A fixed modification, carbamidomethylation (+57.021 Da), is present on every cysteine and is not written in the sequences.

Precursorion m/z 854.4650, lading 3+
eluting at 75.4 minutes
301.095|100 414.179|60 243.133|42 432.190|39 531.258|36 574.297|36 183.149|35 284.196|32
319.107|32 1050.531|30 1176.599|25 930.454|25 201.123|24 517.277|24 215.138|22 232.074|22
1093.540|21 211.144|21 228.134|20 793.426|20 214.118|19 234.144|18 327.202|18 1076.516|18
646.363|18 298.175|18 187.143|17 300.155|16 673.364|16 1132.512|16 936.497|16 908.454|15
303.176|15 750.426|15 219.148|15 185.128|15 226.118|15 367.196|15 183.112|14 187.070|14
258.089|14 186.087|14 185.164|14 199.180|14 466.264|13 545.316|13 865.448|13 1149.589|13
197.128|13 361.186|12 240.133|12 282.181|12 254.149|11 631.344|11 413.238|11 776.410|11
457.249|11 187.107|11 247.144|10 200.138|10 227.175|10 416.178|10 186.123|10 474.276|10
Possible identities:
- GLIEPISSVFVNLVNADFTAK[Carbamyl]QR | toss-up
Observed mass: 2560.373 Da
Peaks accounted for:
mz,ion
284.20,b3
303.18,y2
413.24,b4
457.25,y3-NH3
474.28,y3
545.32,y4
646.36,y5
793.43,y6
908.45,y7
1076.52,y9-NH3
1093.54,y9

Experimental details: The digesting enzyme was trypsin. Fragmentation = HCD.